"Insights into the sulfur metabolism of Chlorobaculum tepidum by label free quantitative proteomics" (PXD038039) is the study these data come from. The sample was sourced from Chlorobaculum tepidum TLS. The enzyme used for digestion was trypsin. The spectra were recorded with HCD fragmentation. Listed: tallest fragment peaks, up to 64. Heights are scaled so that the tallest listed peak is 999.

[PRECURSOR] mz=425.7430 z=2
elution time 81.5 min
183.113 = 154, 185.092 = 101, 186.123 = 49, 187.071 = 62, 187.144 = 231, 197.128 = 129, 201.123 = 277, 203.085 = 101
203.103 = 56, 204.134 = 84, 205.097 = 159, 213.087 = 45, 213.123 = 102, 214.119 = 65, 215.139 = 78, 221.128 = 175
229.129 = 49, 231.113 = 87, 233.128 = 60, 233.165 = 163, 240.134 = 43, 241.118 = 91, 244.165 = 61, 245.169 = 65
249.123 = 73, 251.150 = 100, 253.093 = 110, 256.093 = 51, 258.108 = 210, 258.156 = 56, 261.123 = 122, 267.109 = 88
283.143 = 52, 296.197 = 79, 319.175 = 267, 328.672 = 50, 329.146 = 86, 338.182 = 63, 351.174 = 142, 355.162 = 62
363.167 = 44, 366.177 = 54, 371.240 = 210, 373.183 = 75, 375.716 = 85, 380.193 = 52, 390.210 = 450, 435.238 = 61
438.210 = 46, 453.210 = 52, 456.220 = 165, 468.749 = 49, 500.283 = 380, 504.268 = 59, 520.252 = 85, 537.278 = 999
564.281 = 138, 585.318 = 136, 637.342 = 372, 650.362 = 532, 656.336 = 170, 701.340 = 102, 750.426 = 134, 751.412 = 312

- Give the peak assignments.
  390.210 y4; 537.278 y5; 650.362 y6; 751.412 y7; 201.123 b2; 229.129 y2-NH3; 373.183 y4-NH3; 520.252 y5-NH3; 183.113 b2-H2O; 296.197 b3-H2O; 500.283 b5-H2O; 363.167 internal FGSA

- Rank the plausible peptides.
  VTIFGSAR, 0.99

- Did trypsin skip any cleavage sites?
  It has none.

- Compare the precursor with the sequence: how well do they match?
  Using the theoretical m/z of 425.7427, one obtains an error of +0.7 ppm.

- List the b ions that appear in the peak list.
  b2.

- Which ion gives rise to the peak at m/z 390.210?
  m/z 390.210: y4, the last 4 residues (GSAR), charge 1+.